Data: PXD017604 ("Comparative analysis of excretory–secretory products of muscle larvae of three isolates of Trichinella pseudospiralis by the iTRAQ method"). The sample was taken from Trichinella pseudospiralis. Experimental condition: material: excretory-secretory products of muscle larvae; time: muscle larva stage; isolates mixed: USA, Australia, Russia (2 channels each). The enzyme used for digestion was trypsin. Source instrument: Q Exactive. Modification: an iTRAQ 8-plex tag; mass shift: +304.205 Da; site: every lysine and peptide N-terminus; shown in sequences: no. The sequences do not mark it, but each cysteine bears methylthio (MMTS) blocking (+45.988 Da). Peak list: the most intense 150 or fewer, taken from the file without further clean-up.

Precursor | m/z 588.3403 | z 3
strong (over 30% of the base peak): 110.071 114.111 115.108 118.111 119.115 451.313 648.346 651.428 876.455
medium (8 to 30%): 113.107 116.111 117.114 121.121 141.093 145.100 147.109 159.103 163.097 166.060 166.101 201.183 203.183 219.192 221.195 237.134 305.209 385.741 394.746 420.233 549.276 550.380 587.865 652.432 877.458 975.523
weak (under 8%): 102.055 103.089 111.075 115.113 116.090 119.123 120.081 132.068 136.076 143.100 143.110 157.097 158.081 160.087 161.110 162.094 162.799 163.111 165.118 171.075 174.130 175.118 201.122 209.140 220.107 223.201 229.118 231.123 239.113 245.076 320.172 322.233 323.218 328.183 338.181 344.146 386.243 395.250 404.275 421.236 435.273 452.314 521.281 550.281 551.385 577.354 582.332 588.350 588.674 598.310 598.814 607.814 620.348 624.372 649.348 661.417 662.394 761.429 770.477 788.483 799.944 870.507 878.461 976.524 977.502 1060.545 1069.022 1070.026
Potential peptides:
#1 DEVIDVHTVK - 0.99
Molecular formula: C64[13C]14H131N19[15N]2O24
Monoisotopic mass: 1762.0086 Da
Precursor error: -5.4 ppm
Backbone bonds with an ion: 9 of 9
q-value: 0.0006
Precursor neutral mass: 1761.999 Da
Residues the ladder does not order: none
Assigned peaks:
- y1+, 451.31
- y2+, 550.38
- y3+, 651.43
- y4+, 788.48
- y4++, 394.75
- b1+, 420.23
- b2+, 549.28
- b3+, 648.35
- b4+, 761.43
- b5+, 876.46
- b6+, 975.52
- y4-H2O+, 770.48
- y4-H2O++, 385.74
- y5-H2O++, 435.27
- b8-H2O++, 598.31
- a2+, 521.28
- a3+, 620.35
- parent-H2O+++, 582.33
- internal TV, 201.12
- internal VH-CO, 209.14
- internal EV, 229.12
- internal VH, 237.13
- internal HT, 239.11
- internal VID, 328.18
- internal VHT, 338.18
- imm(E), 102.06
- imm(H), 110.07
- intact tag, 305.21
- tag reporter, 113.11
- tag reporter, 114.11
- tag reporter, 115.11
- tag reporter, 115.11
- tag reporter, 116.11
- tag reporter, 117.11
- tag reporter, 118.11
- tag reporter, 119.12
- tag reporter, 121.12
- imm(H) iso1, 111.08
- y4-H2O++ iso1, 386.24
- y4++ iso1, 395.25
- b1+ iso1, 421.24
- y1+ iso1, 452.31
- b2+ iso1, 550.28
- y2+ iso1, 551.39
- b8-H2O++ iso1, 598.81
- b3+ iso1, 649.35
- y3+ iso1, 652.43
- b5+ iso1, 877.46
- b5+ iso2, 878.46
- b6+ iso1, 976.52